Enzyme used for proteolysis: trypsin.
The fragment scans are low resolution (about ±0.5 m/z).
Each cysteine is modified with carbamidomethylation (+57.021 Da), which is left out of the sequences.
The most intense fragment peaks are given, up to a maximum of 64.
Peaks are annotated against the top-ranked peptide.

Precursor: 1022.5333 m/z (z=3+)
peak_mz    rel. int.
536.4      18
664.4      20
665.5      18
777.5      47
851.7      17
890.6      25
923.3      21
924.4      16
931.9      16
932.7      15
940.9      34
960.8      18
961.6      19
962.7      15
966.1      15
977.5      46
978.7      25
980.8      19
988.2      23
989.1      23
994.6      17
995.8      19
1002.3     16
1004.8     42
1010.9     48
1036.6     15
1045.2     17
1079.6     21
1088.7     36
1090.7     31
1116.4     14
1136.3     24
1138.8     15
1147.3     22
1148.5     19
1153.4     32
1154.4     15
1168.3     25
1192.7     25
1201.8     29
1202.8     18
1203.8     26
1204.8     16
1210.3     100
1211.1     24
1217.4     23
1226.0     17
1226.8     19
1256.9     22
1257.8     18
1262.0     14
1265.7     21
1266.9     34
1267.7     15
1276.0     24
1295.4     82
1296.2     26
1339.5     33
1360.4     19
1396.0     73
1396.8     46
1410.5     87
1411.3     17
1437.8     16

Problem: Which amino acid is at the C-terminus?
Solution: Arginine, symbol R.

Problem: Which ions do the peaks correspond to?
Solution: 536.4 (y4), 664.4 (y5), 777.5 (y6), 851.7 (y15++), 890.6 (y7), 940.9 (y25+++), 977.5 (y8), 978.7 (y8 M+1), 1045.2 (b19++), 1079.6 (b20-H2O++ or y19-H2O++), 1088.7 (b20++ or y19++), 1090.7 (y9), 1153.4 (y20++), 1192.7 (b22-H2O++), 1201.8 (b22++), 1203.8 (y10), 1204.8 (y10 M+1), 1210.3 (y21++), 1256.9 (b23-H2O++ or y11-H2O), 1265.7 (b23++), 1266.9 (y22++), 1295.4 (y23++), 1339.5 (b24++), 1396.0 (b25++), 1410.5 (y25++)

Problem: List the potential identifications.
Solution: FVTEGLNEDDDEGTRLALLSLLQFLTR
Reliability: 99%